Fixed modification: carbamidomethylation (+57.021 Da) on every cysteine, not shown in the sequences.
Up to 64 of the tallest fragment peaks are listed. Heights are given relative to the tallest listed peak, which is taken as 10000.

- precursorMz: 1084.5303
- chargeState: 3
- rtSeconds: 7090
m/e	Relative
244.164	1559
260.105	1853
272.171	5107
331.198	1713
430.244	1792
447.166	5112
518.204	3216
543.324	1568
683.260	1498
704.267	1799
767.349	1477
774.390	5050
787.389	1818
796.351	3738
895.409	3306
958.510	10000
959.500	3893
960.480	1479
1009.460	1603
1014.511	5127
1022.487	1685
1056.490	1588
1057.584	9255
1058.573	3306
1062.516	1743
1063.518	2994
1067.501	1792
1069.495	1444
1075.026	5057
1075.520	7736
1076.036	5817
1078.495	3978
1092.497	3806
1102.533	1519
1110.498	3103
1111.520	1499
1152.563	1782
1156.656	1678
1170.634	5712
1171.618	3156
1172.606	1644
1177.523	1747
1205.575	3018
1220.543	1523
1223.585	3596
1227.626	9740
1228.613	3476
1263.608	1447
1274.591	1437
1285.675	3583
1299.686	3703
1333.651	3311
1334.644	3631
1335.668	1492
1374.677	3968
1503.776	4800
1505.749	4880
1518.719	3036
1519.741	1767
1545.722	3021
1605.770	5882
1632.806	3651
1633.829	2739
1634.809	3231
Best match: SHDVDEIVNTIYM(+15.99)ISGSFGGVNLEDISAPR (very likely)
PTMs: oxidation on M13
Theoretical neutral mass: 3250.5452 Da
Mass error: +7.3 ppm
Share of listed intensity explained: 36%
Backbone bonds with an ion: 16 of 29
Measured neutral mass: 3250.569 Da
Order taken from the database: S1-E6, Y12-M13, S15-S17, G20-V21, N22-L23, E24-D25, S27-A28, P29-R30
Peak annotations:
| m/z | ion |
|---|---|
| 272.171 | y2 |
| 430.244 | y4 |
| 543.324 | y5 |
| 683.260 | b6 |
| 767.349 | b13^2+ |
| 787.389 | y7 |
| 796.351 | b7 |
| 895.409 | b8 |
| 1009.460 | b9 |
| 1014.511 | y9 |
| 1062.516 | y20-18^2+ |
| 1092.497 | b10-18 |
| 1110.498 | b10 |
| 1170.634 | y11 |
| 1205.575 | b11-18 |
| 1223.585 | b11 |
| 1227.626 | y12 |
| 1228.613 | y23^2+ |
| 1374.677 | y13 |
| 1505.749 | y28-17^2+ |
| 1605.770 | y16 |

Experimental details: The proteins had been digested by trypsin.